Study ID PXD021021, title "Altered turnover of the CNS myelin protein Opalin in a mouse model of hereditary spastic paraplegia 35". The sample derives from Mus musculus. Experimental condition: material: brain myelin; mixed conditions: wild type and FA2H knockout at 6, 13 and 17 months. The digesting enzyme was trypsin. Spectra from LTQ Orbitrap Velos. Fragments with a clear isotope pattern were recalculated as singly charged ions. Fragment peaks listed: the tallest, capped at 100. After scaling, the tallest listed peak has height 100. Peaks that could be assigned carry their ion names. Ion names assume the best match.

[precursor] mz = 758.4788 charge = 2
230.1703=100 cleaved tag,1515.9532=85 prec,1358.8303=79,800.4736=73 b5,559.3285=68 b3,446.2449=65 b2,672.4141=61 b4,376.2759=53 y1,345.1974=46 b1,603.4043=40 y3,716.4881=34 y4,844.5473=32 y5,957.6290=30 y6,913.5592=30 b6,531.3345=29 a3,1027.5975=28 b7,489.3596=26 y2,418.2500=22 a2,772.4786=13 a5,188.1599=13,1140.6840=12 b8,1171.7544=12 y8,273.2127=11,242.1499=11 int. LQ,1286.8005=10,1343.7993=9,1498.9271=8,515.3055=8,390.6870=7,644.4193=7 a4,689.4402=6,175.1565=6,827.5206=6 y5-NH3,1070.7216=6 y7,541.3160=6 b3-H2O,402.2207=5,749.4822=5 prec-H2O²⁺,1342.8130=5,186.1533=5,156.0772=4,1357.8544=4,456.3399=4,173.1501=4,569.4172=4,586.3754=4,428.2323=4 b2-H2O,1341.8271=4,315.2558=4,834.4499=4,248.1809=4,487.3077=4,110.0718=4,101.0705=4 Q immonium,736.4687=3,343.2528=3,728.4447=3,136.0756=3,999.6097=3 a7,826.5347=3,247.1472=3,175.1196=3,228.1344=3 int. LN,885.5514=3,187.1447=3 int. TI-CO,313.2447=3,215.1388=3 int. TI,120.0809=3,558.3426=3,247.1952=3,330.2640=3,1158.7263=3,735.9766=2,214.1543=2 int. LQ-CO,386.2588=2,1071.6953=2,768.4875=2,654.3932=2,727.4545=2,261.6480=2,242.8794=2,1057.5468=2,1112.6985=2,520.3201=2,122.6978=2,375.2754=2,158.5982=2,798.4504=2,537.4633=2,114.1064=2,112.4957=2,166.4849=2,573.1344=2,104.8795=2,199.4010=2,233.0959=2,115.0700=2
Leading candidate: [TMT6plex]-DTILQLNLK[TMT6plex], probability 0.99
Modified residues: a TMT 6/10/11-plex tag on the N-terminus and a TMT 6/10/11-plex tag on K9 | Molecular formula: C63[13C]8H124N14[15N]2O19 | Intensity explained: 75% | Cleavages seen: 8 of 8 | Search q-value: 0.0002 | Neutral mass: 1514.943 Da | Residues whose order the peaks leave open: none